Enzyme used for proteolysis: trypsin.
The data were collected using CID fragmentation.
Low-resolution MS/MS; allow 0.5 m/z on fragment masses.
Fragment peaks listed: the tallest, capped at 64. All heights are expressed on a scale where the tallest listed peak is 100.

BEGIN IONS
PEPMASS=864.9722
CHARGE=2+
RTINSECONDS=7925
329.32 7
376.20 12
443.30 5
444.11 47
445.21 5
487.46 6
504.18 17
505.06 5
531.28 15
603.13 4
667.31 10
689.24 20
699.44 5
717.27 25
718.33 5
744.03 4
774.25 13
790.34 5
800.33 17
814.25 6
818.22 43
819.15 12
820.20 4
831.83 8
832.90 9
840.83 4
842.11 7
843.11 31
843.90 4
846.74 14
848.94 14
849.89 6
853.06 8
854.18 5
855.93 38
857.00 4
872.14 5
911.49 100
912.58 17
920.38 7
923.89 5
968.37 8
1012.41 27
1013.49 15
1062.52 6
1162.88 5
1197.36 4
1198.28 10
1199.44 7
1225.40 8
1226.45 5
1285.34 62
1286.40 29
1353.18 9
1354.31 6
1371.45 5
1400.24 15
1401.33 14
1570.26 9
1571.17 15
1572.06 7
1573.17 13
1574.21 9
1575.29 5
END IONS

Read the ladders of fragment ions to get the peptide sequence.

For the precursor at m/z 864.9722 in charge state 2+, the neutral mass is 1727.930 Da.

The y ladder begins at 19.018 (water plus a proton) and is read from the C-terminus:
y1 376.20: +357.18 = K(+229.16)
y2 504.18: +127.98 = Q
y3 667.31: +163.13 = Y
y4 814.25: +146.94 = F
y5 911.49: +97.24 = P
y6 1012.41: +100.92 = T
y7 1198.28: +185.87 = W
y8 1285.34: +87.06 = S
MH+ minus the last y ion: 443.60 = maybe D + V, or L/I + T, after taking off the terminal +229.16; order not shown

With a proton (1.007) as the starting point, the b ladder from the N-terminus reads:
b1 329.32: +328.31 = V with the terminal +229.16
b2 444.11: +114.79 = D
b3 531.28: +87.17 = S
b4 717.27: +185.99 = W
b5 818.22: +100.95 = T
b7 1062.52: +244.30 = maybe D + E, or F + P, or L/I + M, or M(+15.99) + P; order not shown
b8 1225.40: +162.88 = Y
Gap between the last b ion and the whole peptide (MH+, less water): 485.53 = maybe K(+229.16) + Q; order not shown

Spectrum assigned to (tmt)-VDSWTPFYQK(tmt) (calc. 1727.929 Da).

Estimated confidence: secure, 99%
Peak identities: {"329.32": "b(1)", "376.20": "y(1)", "444.11": "b(2)", "445.21": "b(2) isotope", "504.18": "y(2)", "505.06": "y(2) isotope", "531.28": "b(3)", "667.31": "y(3)", "689.24": "a(4)", "717.27": "b(4)", "718.33": "b(4) isotope", "790.34": "a(5)", "800.33": "b(5)-H2O", "814.25": "y(4)", "818.22": "b(5)", "819.15": "b(5) isotope", "855.93": "p-H2O^2+", "911.49": "y(5)", "912.58": "y(5) isotope", "1012.41": "y(6)", "1013.49": "y(6) isotope", "1062.52": "b(7)", "1198.28": "y(7)", "1199.44": "y(7) isotope", "1225.40": "b(8)", "1226.45": "b(8) isotope", "1285.34": "y(8)", "1286.40": "y(8) isotope"}